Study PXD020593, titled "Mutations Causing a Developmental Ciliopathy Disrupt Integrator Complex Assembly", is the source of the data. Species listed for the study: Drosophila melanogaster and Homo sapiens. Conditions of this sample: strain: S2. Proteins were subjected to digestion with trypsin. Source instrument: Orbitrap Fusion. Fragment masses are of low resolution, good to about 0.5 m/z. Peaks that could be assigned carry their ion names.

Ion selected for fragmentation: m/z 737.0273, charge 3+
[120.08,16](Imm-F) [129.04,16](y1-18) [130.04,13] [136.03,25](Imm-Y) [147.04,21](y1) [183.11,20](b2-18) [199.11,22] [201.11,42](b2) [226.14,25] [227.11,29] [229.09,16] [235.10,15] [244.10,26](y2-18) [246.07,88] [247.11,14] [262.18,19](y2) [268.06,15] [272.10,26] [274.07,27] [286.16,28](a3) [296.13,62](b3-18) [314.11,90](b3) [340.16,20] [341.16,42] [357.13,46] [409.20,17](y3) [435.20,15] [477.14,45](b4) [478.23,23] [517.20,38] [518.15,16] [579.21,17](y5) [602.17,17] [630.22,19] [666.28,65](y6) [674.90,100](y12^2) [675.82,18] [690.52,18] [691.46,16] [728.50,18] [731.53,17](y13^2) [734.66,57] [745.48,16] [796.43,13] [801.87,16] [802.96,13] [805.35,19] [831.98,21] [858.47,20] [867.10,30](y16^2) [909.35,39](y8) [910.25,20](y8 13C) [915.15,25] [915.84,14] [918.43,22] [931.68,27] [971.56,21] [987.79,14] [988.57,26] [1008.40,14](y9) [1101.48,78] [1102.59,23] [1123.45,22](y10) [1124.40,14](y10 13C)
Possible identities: {"[+42.0106]-ASLYVGDLPQDVNESGLFDK": "99%"}
Chemical formula: C98H149N23O35; Calculated mass: 2208.0586 Da; Precursor mass error: +0.6 ppm; Intensity explained: 43%; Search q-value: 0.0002; Protein: Polyadenylate-binding protein (pAbp, P21187); Protein's organism: Drosophila melanogaster; Order not fixed by the main ion series: A1-S2, V5-D7, P9-Q10, N13-E14, G16-L17